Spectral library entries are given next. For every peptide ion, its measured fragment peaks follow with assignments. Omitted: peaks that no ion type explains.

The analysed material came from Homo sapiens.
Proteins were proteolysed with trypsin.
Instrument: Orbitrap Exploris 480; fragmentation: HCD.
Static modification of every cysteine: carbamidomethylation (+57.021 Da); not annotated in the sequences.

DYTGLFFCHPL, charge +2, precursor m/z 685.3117
251.1015 ... 100 a2+
820.3768 ... 78 y6+
990.4811 ... 45 y8+
673.3093 ... 43 y5+
279.0963 ... 41 b2+
1091.5303 ... 31 y9+
229.1533 ... 24 y2+
419.1539 ... 24 b4-H2O+
592.2294 ... 22 internal FFCH
526.2410 ... 20 y4+
366.2116 ... 20 y3+
445.1618 ... 17 internal FCH
933.4612 ... 16 y7+
298.0952 ... 14 internal CH
380.1436 ... 12 b3+
437.1645 ... 12 b4+
272.1593 ... 11 internal TGL
136.0750 ... 11 Imm-Y
110.0708 ... 10 Imm-H
522.2529 ... 10 a5+
362.1328 ... 9 b3-H2O+
550.2503 ... 7 b5+
348.2021 ... 7 y3-H2O+
159.0760 ... 6 internal TG
532.2382 ... 6 b5-H2O+
120.0803 ... 6 Imm-F
455.1722 ... 6 internal FFC
537.2621 ... 4 y9-H2O++
270.1006 ... 4 internal CH-CO
265.1170 ... 4 internal YT
676.3137 ... 4 precursor-H2O++
679.3039 ... 3 b6-H2O+
235.1168 ... 3 internal HP
410.6943 ... 3 y6++
254.1489 ... 3 internal TGL-H2O
546.2669 ... 3 y9++
Estimated probability: 99%

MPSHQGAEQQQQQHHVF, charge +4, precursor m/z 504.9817
110.0708 ... 100 Imm-H
629.2913 ... 88 y16+++
120.0806 ... 37 Imm-F
718.8374 ... 37 y12++
596.9475 ... 34 y15+++
507.2346 ... 29 internal PSHQG
774.3616 ... 25 y13-NH3++
567.9329 ... 22 y14+++
539.2768 ... 20 y4+
783.3680 ... 20 y13++ isotope
782.8656 ... 18 y13++
795.3903 ... 17 y6+
265.1555 ... 17 y2+
450.2099 ... 15 internal PSHQ
617.9507 ... 14 b16+++
166.0869 ... 14 y1+
778.3713 ... 13 y6-NH3+
650.3038 ... 12 y5-NH3+
526.2532 ... 12 y8++
402.2142 ... 12 y3+
773.8629 ... 12 y13-H2O++
590.2800 ... 11 y9++
851.3997 ... 11 y14++
Estimated probability: 99%